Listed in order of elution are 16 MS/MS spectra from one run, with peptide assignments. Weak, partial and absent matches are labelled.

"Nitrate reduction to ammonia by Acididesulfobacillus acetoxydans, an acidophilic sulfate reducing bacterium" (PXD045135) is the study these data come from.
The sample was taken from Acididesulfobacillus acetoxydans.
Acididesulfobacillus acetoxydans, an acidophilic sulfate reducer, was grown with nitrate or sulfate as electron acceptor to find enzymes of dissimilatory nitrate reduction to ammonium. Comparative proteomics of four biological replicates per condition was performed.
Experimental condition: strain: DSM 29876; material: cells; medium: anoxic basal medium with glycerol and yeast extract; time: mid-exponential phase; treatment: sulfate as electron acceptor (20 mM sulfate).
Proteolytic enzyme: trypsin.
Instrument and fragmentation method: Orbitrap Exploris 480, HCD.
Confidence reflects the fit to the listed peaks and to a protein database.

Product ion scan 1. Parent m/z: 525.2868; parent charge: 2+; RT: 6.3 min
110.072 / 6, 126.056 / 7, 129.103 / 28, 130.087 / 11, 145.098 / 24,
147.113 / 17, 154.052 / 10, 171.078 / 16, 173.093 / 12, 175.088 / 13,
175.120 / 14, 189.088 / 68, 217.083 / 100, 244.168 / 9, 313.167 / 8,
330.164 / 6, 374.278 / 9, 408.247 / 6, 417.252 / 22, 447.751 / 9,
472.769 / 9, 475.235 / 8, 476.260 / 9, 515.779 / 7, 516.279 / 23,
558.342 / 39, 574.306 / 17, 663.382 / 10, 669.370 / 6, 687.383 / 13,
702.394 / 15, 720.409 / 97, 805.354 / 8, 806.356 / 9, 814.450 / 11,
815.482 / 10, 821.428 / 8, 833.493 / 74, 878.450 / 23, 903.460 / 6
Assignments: no ion series assigned
Ranking: not identified

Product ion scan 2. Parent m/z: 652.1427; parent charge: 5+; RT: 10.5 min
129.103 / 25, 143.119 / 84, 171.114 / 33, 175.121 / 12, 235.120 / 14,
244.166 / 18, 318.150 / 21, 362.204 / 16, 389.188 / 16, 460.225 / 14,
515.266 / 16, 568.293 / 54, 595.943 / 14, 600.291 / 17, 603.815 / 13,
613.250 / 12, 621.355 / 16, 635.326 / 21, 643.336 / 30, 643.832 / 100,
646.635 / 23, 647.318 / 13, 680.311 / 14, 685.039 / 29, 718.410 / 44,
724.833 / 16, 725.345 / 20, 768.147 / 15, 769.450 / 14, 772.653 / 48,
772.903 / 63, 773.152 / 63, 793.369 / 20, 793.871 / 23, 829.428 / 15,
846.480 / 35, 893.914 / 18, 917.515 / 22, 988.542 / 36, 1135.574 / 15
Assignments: no ion series assigned
Ranking: no confident match

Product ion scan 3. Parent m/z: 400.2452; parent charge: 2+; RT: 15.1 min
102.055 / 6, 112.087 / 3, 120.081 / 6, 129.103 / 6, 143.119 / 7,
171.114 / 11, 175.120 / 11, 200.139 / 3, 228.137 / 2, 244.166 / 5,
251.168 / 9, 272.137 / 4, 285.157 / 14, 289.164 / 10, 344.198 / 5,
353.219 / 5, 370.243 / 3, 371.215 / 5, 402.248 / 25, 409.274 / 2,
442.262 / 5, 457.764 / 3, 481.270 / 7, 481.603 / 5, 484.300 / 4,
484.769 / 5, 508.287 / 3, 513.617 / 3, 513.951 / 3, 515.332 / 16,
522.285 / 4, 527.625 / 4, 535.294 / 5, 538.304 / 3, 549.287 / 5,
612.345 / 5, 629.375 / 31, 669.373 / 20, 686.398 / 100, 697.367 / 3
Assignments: 175.120 is y_1 +R, 289.164 is y_2 +N, 402.248 is y_3 +L, 515.332 is y_4 +L, 629.375 is y_5 +N, 686.398 is y_6 +G, 171.114 is b_2 +IG, 285.157 is b_3 +N, 272.137 is y_2-NH3, 612.345 is y_5-NH3, 669.373 is y_6-NH3, 143.119 is a_2, 200.139 is int NL-CO, 228.137 is int NL, 112.087 is imm(R-NH3)
Ranking:
1. IGNLLNR | 95%

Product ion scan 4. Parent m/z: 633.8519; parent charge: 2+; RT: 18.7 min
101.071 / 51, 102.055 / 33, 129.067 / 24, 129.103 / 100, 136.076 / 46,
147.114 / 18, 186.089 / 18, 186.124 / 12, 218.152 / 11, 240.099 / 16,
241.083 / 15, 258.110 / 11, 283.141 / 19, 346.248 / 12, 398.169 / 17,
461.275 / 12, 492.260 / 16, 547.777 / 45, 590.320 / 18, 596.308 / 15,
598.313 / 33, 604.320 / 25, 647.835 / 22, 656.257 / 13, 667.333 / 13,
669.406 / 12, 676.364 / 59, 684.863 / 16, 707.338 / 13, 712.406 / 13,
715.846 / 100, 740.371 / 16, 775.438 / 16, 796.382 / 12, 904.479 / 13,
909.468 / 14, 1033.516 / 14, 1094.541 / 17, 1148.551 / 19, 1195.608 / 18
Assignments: no ion series assigned
Ranking: unknown
A peptide near this m/z would explain some peaks: YGKFHYLGQLSGQEQPGQDEEVSQDKAK, 5+, precursor 634.11. Ions: 147.114 is y_1, 218.152 is y_2, 346.248 is y_3, 461.275 is y_4, 676.364 is y_6, 796.382 is b_6, 904.479 is y_8, 909.468 is b_7, 1033.516 is y_9, 1094.541 is b_9, 1148.551 is y_10

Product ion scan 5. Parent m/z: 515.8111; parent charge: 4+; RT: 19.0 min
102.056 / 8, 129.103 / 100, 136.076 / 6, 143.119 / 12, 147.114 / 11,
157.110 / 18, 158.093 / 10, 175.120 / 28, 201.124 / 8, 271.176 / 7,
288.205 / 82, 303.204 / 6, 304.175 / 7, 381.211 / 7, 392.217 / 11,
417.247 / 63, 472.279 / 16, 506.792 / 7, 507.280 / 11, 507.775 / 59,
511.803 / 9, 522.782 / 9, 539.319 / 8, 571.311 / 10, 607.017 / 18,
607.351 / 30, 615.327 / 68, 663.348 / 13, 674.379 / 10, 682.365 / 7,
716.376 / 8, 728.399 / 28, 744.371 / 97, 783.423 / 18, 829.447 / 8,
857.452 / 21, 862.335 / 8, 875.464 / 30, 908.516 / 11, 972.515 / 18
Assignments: 147.114 is y_1 +K, 472.279 is y_4 +PVE, 783.423 is y_7 +PVD, 392.217 is y_7^2, 607.017 is y_16^3, 682.365 is b_6, 129.103 is y_1-H2O, 102.056 is imm(E), 607.351 is y_16^3+i
Ranking:
1. IKPLDDRVLVKPVDPVEK | 70%
Probably mixed in: RFPVDELR, 2+, precursor 516.29. Ions: 175.120 is y_1, 288.205 is y_2, 304.175 is b_2, 417.247 is y_3, 615.327 is b_5, 728.399 is y_6, 744.371 is b_6, 857.452 is b_7, 875.464 is y_7

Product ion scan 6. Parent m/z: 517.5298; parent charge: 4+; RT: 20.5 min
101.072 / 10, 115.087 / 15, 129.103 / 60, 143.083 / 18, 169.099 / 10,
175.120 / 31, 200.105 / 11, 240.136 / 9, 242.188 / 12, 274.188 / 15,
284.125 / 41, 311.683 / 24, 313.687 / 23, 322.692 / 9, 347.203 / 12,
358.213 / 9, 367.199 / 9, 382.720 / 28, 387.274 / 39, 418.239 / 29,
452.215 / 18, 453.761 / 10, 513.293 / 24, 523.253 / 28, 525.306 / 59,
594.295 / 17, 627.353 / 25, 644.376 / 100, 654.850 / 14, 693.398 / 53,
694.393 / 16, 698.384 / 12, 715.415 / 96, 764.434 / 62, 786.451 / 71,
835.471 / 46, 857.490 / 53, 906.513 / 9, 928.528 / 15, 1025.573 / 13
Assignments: no ion series assigned
Ranking: no reliable match
A peptide near this m/z would explain some peaks: KIPGEPAAAAQELVR, 3+, precursor 517.30. Ions: 175.120 is y_1, 242.188 is b_2, 274.188 is y_2, 387.274 is y_3, 525.306 is b_5, 644.376 is y_5, 693.398 is b_7, 715.415 is y_6, 764.434 is b_8, 786.451 is y_7, 835.471 is b_9, 857.490 is y_8, 1025.573 is y_10

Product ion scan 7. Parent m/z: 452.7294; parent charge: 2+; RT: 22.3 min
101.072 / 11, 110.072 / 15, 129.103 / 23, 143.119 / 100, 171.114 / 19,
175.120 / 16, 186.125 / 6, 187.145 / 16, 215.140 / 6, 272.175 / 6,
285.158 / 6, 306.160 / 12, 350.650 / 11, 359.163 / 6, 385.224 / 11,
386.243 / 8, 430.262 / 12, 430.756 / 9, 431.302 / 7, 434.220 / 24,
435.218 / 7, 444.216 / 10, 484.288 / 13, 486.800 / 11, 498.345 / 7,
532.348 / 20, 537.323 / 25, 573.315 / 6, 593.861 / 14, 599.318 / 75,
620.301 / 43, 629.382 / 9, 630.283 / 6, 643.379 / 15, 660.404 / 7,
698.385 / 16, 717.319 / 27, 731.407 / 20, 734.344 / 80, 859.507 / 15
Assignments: 175.120 is y_1 +R, 306.160 is y_2 +M, 434.220 is y_3 +Q, 620.301 is y_4 +W, 734.344 is y_5 +N, 171.114 is b_2 +GL, 285.158 is b_3 +N, 717.319 is y_5-NH3, 359.163 is y_5-NH3^2, 143.119 is a_2, 444.216 is p-NH3^2, 101.072 is imm(Q)
Ranking:
1. GLNWQMR | 85%
Probably mixed in: RIDVDVQTGKVK, 3+, precursor 453.27. Ions: 385.224 is b_3, 431.302 is y_4, 484.288 is b_4, 532.348 is y_5, 599.318 is b_5, 660.404 is y_6, 698.385 is b_6

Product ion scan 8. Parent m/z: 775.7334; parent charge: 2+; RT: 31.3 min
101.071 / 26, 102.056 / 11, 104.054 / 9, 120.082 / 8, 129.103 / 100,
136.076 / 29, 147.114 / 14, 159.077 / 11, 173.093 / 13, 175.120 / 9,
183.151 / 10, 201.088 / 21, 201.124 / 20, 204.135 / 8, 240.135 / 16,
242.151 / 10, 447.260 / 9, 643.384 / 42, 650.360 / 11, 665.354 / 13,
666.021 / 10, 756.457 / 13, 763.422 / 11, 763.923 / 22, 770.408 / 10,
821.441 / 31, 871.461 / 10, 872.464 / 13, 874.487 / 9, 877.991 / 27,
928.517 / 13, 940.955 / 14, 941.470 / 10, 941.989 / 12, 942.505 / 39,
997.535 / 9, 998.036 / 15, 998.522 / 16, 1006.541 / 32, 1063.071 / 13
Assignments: no ion series assigned
Ranking: not identified

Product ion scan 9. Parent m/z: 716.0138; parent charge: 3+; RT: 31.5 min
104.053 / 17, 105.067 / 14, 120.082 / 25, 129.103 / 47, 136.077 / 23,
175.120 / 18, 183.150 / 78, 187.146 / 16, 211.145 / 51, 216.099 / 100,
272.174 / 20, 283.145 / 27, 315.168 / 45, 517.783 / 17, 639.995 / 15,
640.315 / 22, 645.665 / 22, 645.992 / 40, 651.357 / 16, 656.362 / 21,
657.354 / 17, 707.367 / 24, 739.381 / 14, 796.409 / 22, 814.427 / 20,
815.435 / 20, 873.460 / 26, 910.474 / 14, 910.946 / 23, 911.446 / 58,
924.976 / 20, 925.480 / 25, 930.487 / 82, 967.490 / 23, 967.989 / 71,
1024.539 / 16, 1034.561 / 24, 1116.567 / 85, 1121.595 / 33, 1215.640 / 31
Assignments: no ion series assigned
Ranking: none found

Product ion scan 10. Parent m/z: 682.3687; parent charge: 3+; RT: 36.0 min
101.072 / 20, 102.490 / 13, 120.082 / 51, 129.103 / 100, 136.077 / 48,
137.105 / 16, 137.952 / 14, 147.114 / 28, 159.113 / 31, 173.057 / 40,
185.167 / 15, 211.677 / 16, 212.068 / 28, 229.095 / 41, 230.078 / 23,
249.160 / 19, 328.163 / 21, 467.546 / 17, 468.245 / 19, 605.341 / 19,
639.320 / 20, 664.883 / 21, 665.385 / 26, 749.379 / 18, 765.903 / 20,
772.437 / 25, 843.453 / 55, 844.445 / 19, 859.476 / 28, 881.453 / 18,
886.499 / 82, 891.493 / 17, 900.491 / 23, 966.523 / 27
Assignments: no ion series assigned
Ranking: no confident match

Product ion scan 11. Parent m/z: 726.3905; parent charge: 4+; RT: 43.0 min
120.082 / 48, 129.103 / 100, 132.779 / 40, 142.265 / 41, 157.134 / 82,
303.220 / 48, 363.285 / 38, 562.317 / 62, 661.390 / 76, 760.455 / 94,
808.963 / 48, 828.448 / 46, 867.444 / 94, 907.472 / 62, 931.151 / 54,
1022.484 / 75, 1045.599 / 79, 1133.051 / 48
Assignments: no ion series assigned
Ranking: no peptide assigned

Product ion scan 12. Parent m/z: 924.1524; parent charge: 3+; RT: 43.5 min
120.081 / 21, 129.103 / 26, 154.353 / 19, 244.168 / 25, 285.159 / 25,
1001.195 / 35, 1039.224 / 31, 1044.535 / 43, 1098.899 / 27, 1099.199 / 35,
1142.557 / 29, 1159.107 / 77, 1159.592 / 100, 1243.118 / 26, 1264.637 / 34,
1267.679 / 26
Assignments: no ion series assigned
Ranking: unidentified

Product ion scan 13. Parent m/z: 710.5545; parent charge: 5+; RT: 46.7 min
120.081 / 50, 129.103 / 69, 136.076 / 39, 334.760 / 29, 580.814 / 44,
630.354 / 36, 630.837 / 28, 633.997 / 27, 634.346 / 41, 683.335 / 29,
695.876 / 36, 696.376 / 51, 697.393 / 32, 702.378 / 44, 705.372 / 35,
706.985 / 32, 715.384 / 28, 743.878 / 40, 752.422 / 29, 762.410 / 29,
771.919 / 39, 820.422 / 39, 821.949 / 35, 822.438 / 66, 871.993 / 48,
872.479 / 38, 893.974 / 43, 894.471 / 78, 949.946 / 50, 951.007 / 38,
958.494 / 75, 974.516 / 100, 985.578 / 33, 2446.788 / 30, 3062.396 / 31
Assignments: 580.814 is y_11^2, 630.354 is y_12^2 +V, 695.876 is y_13^2 +M, 752.422 is y_14^2 +L, 949.946 is b_17^2, 129.103 is y_1-H2O, 120.081 is imm(F), 696.376 is y_13^2+i
Ranking:
1. GFKEIVEGKHDDMPEDAFLMVGTIDEVAEKAK | 60%

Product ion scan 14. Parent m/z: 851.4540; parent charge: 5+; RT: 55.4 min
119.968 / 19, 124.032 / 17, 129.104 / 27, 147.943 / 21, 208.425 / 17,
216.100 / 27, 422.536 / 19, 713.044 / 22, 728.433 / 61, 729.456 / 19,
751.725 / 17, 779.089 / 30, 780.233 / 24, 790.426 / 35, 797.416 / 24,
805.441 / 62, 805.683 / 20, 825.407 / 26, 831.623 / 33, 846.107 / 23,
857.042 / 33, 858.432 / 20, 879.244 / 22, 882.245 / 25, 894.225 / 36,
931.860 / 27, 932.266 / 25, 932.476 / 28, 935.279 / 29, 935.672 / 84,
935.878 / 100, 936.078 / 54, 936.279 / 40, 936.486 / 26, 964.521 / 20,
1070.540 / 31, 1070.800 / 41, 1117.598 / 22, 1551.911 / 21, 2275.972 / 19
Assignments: no ion series assigned
Ranking: no confident match

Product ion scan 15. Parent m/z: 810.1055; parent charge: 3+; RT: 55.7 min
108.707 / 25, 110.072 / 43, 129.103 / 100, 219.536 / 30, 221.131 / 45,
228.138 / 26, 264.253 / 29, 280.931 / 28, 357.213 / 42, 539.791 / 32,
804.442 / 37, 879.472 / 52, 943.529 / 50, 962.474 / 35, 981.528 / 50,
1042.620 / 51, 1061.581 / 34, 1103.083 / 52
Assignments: no ion series assigned
Ranking: none found

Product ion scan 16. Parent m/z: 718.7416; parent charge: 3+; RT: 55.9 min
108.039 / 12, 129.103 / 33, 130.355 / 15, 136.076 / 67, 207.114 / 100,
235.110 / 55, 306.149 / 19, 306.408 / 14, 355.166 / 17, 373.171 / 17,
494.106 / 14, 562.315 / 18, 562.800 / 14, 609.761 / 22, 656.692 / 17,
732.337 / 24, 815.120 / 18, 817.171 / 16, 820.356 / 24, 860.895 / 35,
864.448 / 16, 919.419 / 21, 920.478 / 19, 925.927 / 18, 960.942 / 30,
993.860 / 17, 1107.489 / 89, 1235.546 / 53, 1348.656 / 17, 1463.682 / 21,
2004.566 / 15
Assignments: no ion series assigned
Ranking: none found